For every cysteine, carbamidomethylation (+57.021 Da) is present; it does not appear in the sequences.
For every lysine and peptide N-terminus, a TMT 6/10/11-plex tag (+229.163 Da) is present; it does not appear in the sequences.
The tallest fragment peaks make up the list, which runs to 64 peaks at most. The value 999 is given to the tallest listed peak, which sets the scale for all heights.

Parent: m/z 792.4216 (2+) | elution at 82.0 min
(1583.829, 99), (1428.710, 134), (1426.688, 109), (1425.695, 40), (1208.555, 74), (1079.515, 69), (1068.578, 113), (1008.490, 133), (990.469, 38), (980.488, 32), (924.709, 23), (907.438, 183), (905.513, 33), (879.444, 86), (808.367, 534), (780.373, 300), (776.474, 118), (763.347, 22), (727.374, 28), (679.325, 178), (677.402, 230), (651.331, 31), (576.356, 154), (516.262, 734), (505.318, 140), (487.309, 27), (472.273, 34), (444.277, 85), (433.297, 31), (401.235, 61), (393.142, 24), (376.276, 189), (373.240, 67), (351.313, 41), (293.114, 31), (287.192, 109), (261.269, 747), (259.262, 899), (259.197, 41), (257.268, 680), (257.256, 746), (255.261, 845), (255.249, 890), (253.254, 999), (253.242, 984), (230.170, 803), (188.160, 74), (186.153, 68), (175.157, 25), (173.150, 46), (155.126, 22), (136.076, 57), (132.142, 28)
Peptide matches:
1) GNDYEVTAEK: very high, 99%
Modifications: only the fixed ones
Formula: C63[13C]8H112N14[15N]2O24
Monoisotopic mass: 1582.8244 Da
Error: +2.7 ppm
Intensity explained: 38%
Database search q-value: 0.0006
Order taken from the database: none
Peaks accounted for: Imm-Y (136.076); cleaved tag (230.170); a1 (259.197); b1 (287.192); a2 (373.240); y1 (376.276); internal NDY (393.142); b2 (401.235); y2-H2O (487.309); y2 (505.318); b3 (516.262); y3 (576.356); a4 (651.331); y4 (677.402); b4 (679.325); y5 (776.474); a5 (780.373); b5 (808.367); a6 (879.444); y6 (905.513); b6 (907.438); a7 (980.488); b7-H2O (990.469); b7 (1008.490); y7 (1068.578); b8 (1079.515); b9 (1208.555); parent (1583.829)

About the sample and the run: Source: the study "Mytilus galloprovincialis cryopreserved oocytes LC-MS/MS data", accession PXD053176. Origin (species): Mytilus galloprovincialis. Recorded for this sample: material: oocytes; multiplexed conditions: seawater control, DMSO 1.5 M, ethylene glycol 1.5 M, each cryoprotectant with flash freezing or monitored slow freezing; fraction: 2. Digested with trypsin. Measured on LTQ Orbitrap Elite.